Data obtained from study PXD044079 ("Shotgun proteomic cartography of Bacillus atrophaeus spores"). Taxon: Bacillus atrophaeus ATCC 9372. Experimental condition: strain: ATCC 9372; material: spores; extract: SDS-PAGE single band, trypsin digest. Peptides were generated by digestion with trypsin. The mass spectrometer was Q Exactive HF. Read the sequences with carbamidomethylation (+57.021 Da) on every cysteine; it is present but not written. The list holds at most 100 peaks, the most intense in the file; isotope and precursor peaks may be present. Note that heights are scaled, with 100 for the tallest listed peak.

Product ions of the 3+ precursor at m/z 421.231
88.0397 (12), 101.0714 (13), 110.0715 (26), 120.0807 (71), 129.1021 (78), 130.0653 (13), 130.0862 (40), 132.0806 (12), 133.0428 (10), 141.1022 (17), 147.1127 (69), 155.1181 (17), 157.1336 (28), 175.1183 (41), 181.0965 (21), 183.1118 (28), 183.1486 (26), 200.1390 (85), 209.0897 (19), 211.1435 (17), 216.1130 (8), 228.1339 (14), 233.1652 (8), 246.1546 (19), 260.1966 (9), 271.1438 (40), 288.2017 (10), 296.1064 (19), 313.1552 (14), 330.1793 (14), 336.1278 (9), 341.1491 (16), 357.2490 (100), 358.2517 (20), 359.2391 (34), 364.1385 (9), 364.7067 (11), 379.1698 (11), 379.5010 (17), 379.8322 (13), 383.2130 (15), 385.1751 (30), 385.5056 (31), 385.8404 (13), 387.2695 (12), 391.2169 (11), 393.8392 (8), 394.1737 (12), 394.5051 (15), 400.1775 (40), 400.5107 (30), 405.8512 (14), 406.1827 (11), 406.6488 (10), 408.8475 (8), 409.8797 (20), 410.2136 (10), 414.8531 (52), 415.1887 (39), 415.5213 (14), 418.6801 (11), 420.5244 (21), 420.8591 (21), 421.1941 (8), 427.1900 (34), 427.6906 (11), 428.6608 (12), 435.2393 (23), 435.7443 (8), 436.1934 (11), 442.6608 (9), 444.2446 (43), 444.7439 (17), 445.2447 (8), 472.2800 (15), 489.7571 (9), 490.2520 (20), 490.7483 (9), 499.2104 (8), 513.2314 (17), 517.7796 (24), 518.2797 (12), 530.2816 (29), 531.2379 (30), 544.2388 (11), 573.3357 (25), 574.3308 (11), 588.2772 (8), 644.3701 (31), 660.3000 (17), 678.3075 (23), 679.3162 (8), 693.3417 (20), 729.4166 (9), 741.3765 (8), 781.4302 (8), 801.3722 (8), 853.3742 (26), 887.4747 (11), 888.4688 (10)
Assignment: NLFGTEKDPIK
ID confidence: near certain
PTMs: none
Calculated monoisotopic mass: 1260.6714 Da
Bond coverage: 7 of 10
Organism: Bacillus atrophaeus
Neutral mass: 1260.671 Da
Residues whose order the peaks leave open: N1-L2, G4-T5, E6-K7
Marked peaks: 88.0397 -> imm D | 120.0807 -> imm F | 129.1021 -> y(1)-H2O | 130.0862 -> y(1)-NH3 | 147.1127 -> y(1) | 200.1390 -> a(2) | 228.1339 -> b(2) | 260.1966 -> y(2) | 357.2490 -> y(3) | 358.2517 -> y(3) 13C | 435.2393 -> y(8)-H2O++ | 435.7443 -> y(8)-H2O++ 13C | 444.2446 -> y(8)++ | 444.7439 -> y(8)++ 13C | 445.2447 -> y(8)++ 13C2 | 472.2800 -> y(4) | 517.7796 -> y(9)++ | 518.2797 -> y(9)++ 13C | 729.4166 -> y(6) | 887.4747 -> y(8)